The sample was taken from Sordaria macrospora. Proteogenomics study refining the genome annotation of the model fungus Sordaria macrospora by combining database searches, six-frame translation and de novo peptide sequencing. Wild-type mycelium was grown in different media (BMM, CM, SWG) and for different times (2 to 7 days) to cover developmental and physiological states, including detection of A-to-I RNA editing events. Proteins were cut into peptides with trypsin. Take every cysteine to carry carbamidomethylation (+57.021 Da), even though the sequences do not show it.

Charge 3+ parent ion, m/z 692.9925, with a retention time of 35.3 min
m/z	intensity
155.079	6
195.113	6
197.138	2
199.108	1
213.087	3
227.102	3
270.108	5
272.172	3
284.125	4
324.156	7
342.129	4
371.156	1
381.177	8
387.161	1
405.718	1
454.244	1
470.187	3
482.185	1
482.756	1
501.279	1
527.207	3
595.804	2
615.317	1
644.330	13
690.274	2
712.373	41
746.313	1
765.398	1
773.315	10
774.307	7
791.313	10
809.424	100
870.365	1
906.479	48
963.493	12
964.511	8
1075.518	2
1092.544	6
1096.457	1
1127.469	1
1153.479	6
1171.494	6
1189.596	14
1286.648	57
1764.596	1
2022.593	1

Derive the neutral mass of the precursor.
It comes to 2075.956 Da, via (m/z − 1.00728) × 3.

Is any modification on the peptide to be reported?
No modifications to list.

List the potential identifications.
GPDEQYTPPEGPPPNQTPR
Certainty: very high, 99%

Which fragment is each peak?
b2 155.079
PP internal 195.113
TP internal 199.108
PD internal 213.087
PE internal 227.102
b3 270.108
y2 272.172
PEG internal 284.125
PPE internal 324.156
PDE internal 342.129
PPEG internal 381.177
PDEQ internal 470.187
y4 501.279
b5 527.207
y5 615.317
b6 690.274
y6 712.373
b7-18 773.315
b7 791.313
y7 809.424
b8-18 870.365
y8 906.479
y9 963.493
y10-17 1075.518
y10 1092.544
b10-18 1096.457
b11-18 1153.479
b11 1171.494
y11 1189.596
y12 1286.648